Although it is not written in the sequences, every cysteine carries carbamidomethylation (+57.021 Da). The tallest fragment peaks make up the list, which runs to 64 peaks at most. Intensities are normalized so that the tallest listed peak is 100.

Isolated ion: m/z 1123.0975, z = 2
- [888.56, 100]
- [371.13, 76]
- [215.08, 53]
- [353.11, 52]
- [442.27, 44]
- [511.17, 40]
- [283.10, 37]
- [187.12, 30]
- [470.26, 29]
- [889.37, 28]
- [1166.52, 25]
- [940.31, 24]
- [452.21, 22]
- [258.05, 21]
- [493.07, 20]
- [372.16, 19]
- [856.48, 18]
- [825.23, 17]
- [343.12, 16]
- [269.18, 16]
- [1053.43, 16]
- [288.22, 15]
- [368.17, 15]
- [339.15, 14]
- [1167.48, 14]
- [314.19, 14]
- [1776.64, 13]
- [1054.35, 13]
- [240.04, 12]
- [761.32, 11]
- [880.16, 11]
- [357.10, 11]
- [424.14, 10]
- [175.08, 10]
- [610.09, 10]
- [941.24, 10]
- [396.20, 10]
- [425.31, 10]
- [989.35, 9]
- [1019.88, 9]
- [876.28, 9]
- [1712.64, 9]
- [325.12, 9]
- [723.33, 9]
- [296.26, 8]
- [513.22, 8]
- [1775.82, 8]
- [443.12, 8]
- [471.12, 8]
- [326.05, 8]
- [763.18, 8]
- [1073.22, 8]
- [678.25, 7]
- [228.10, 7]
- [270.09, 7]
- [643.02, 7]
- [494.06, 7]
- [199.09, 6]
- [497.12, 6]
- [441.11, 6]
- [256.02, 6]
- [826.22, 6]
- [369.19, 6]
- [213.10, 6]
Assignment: TLVGVPGQLDVLLDFM[Oxidation]QDLR
ID confidence: firm
PTMs: oxidation on M16
Chemical formula: C100H165N25O31S
Theoretical neutral mass: 2244.1824 Da
Error: -0.9 ppm
Bond coverage: 11 of 19
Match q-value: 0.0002
Organism: Drosophila melanogaster
Order not shown by the fragments: T1-L2, P6-V11, M16-D18
Assignments:
  888.56 y(15)++
  371.13 b(4)
  215.08 b(2)
  353.11 b(4)-H2O
  442.27 a(5)
  187.12 a(2)
  470.26 b(5)
  1166.52 y(9)
  940.31 y(7)
  452.21 b(5)-H2O
  372.16 b(4) isotope
  825.23 y(6)
  343.12 a(4)
  1053.43 y(8)
  288.22 y(2)
  1167.48 y(9) isotope
  314.19 b(3)
  1054.35 y(8) isotope
  175.08 y(1)
  941.24 y(7) isotope
  296.26 b(3)-H2O
  513.22 y(4)-H2O
  1775.82 y(15)
  471.12 b(5) isotope
  678.25 y(5)
  826.22 y(6) isotope

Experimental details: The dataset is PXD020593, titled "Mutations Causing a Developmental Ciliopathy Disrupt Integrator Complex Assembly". Organisms in this study: Drosophila melanogaster and Homo sapiens. Proteins were cut into peptides with trypsin. Spectra from Orbitrap Fusion. Fragment masses are of low resolution, good to about 0.5 m/z.